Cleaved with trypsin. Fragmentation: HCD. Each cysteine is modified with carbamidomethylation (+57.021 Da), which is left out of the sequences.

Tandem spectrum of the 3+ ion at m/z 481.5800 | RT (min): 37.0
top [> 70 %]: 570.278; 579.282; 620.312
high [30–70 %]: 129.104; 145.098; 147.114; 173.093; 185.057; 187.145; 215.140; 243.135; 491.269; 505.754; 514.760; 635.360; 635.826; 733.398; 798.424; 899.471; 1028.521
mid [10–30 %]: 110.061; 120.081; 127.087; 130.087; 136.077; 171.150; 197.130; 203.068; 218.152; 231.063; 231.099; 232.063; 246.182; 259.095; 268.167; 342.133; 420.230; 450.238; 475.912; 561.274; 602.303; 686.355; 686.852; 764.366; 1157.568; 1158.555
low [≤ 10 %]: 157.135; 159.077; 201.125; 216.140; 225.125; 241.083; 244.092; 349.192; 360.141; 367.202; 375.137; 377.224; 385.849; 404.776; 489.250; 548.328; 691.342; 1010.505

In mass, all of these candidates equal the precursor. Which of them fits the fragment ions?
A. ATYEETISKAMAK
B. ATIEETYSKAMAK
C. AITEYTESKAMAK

Select B (ATIEETYSKAMAK).

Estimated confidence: 0.99
Fragment matches:
129.104	y1-18
130.087	y1-17
136.077	Y immonium
145.098	a2
147.114	y1
173.093	b2
187.145	internal TI-28
197.130	internal TI-18
201.125	y2-17
215.140	internal TI
218.152	y2
225.125	internal IE-18
231.099	internal ET
241.083	internal EE-18
243.135	internal IE
259.095	internal EE
268.167	b3-18
342.133	internal EET-18
349.192	y3
360.141	internal EET
420.230	y4
450.238	y8^2+
475.912	p-17^3+
505.754	y9-18^2+
514.760	y9^2+
548.328	y5
570.278	y10-18^2+
579.282	y10^2+
635.360	y6
635.826	y11^2+
686.355	y12^2+
686.852	y12^2+ iso1
798.424	y7
899.471	y8
1010.505	y9-18
1028.521	y9
1157.568	y10